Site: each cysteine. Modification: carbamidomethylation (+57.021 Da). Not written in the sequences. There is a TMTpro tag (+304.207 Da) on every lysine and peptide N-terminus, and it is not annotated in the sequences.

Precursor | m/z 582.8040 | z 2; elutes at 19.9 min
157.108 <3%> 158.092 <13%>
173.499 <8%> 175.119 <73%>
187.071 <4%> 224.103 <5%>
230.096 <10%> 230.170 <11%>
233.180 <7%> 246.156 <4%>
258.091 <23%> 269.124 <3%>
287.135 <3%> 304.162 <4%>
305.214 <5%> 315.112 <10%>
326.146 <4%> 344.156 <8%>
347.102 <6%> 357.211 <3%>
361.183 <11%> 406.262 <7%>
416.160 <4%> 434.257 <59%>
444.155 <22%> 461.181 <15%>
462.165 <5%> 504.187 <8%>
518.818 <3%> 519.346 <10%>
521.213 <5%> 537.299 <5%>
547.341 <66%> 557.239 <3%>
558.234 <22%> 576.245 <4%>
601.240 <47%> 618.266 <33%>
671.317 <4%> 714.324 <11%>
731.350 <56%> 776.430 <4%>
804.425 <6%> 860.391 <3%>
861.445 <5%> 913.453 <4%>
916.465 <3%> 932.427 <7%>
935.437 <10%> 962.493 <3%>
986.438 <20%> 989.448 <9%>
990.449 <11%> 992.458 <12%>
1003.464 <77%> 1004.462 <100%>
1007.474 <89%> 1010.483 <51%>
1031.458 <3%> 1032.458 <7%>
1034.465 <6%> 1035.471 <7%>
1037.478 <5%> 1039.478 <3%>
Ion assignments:
175.119,y1
547.341,b2
434.257,b1
731.350,y6
601.240,y5-NH3
618.266,y5
258.091,int. PC
444.155,int. PCGE
158.092,y1-NH3
361.183,y3
714.324,y6-NH3
315.112,int. PCG
230.096,int. PC-CO
519.346,a2
344.156,y3-NH3
504.187,y4-NH3
406.262,a1
347.102,int. CGE
804.425,b4
305.214,tag ion
861.445,b5
521.213,y4
187.071,int. GE
776.430,a4
304.162,y2
287.135,y2-NH3
157.108,y1-H2O
Putative peptide: ELPCGER
Confidence: 0.99
Molecular formula: C42[13C]7H82N12[15N]2O16S
Neutral mass: 1163.593 Da
Order not fixed by the main ion series: none

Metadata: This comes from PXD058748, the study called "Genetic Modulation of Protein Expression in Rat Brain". Sample from Rattus norvegicus. Sample details: material: whole brain. Proteins were digested with trypsin. Instrument used: Orbitrap Fusion. Fragmentation used: HCD.